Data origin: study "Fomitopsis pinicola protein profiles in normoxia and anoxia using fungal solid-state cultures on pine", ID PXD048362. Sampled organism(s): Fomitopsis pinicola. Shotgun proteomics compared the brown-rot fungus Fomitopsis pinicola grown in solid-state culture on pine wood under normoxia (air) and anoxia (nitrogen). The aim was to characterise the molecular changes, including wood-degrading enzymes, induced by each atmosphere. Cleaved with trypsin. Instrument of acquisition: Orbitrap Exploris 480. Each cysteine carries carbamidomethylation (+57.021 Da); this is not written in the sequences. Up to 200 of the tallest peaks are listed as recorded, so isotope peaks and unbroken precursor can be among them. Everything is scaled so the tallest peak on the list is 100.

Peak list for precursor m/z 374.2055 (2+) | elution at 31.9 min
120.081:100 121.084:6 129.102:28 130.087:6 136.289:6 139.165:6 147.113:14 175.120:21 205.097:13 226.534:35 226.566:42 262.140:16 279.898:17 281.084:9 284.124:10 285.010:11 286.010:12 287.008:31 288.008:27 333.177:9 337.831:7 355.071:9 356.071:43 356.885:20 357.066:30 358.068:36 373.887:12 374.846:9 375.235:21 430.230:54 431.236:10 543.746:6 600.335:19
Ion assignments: 147.113: y1; 262.140: y2; 333.177: y3; 430.230: y4; 600.335: y6; 205.097: b2; 129.102: y1-H2O; 130.087: y1-NH3; 284.124: internal-PAD; 120.081: imm F; 121.084: imm F M+1; 431.236: y4 M+1
Likeliest peptide: FGLPADK (prob. 99%)
Molecular formula: C35H54N8O10; Theoretical neutral mass: 746.3963 Da; Precursor mass error: +0.2 ppm; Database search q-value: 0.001; Precursor neutral mass: 746.396 Da; Order taken from the database: none